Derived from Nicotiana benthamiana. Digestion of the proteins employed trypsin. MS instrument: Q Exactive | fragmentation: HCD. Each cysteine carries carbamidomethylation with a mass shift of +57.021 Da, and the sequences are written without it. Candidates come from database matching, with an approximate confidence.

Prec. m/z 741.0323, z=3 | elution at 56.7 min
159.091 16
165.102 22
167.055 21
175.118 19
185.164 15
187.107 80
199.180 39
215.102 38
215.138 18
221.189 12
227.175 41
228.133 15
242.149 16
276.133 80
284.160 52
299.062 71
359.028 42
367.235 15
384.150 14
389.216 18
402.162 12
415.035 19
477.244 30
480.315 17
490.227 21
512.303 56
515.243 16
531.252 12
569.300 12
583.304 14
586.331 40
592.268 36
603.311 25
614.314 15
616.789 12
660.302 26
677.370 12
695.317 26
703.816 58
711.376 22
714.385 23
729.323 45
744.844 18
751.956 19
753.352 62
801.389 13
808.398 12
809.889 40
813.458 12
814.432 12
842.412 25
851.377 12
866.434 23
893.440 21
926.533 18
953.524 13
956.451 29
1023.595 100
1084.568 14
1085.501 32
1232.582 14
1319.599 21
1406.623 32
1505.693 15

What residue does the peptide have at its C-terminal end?
Arginine (R).

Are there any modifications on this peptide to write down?
No, nothing to report.

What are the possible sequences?
1) DVFQLIVSSFENLHDQSSR - 99%

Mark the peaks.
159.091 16 unknown
165.102 22 unknown
167.055 21 unknown
175.118 19 y1
185.164 15 unknown
187.107 80 a2
199.180 39 int LI-28
215.102 38 b2
215.138 18 unknown
221.189 12 unknown
227.175 41 int LI
228.133 15 int NL
242.149 16 int QL
276.133 80 int FQ
284.160 52 unknown
299.062 71 unknown
359.028 42 unknown
367.235 15 unknown
384.150 14 unknown
389.216 18 int FQL
402.162 12 unknown
415.035 19 unknown
477.244 30 y4
480.315 17 unknown
490.227 21 b4
512.303 56 unknown
515.243 16 unknown
531.252 12 unknown
569.300 12 unknown
583.304 14 unknown
586.331 40 unknown
592.268 36 y5
603.311 25 b5
614.314 15 unknown
616.789 12 y10(2+)
660.302 26 y11(2+)
677.370 12 unknown
695.317 26 unknown
703.816 58 y12(2+)
711.376 22 unknown
714.385 23 unknown
729.323 45 y6
744.844 18 y13-17(2+)
751.956 19 unknown
753.352 62 y13(2+)
801.389 13 y14-17(2+)
808.398 12 unknown
809.889 40 y14(2+)
813.458 12 unknown
814.432 12 unknown
842.412 25 y7
851.377 12 unknown
866.434 23 y15(2+)
893.440 21 unknown
926.533 18 unknown
953.524 13 unknown
956.451 29 y8
1023.595 100 unknown
1084.568 14 unknown
1085.501 32 y9
1232.582 14 unknown
1319.599 21 y11
1406.623 32 y12
1505.693 15 y13

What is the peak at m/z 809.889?
Peak at m/z 809.889, assigned y14(2+): the last 14 residues (IVSSFENLHDQSSR), charge 2+.

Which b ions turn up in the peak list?
b2, b4 and b5.

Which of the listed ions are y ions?
y1, y4, y5, y6, y7, y8, y9, y10, y11, y12, y13, y14 and y15.